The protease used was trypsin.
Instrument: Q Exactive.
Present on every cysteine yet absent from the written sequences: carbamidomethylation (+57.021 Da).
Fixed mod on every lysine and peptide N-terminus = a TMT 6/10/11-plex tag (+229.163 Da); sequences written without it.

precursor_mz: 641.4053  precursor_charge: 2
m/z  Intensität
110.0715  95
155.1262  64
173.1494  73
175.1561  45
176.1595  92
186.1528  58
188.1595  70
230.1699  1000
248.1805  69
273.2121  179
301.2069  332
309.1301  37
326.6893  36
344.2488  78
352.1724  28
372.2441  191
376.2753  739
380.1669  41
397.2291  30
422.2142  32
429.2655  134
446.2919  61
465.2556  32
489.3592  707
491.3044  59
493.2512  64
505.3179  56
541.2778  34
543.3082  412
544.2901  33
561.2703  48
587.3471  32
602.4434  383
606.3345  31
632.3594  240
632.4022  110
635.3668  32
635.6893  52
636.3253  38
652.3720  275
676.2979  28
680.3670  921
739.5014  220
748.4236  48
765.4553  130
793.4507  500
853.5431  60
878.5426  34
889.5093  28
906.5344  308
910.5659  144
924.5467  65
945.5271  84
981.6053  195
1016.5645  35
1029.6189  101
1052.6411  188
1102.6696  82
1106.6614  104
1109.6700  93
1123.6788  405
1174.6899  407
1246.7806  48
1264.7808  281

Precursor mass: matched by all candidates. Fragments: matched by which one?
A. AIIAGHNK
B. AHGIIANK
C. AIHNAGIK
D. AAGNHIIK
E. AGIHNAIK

AAGNHIIK, choice D. b and y ion matches: 5 for A, 5 for B, 8 for C, 16 for D and 8 for E.

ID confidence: 0.99
Fragment annotation: 230.1699 = whole tag, 680.3670 = b5, 376.2753 = y1, 489.3592 = y2, 793.4507 = b6, 543.3082 = b4, 602.4434 = y3, 301.2069 = b1, 906.5344 = b7, 652.3720 = a5, 739.5014 = y4, 981.6053 = y7, 372.2441 = b2, 273.2121 = a1, 910.5659 = y6, 429.2655 = b3, 765.4553 = a6, 632.4022 = precursor-18^2+, 110.0715 = imm(H), 344.2488 = a2, 853.5431 = y5, 491.3044 = y7^2+, 380.1669 = int(AGNH), 309.1301 = int(GNH), 878.5426 = a7, 422.2142 = int(GNHI), 397.2291 = b6^2+, 889.5093 = b7-17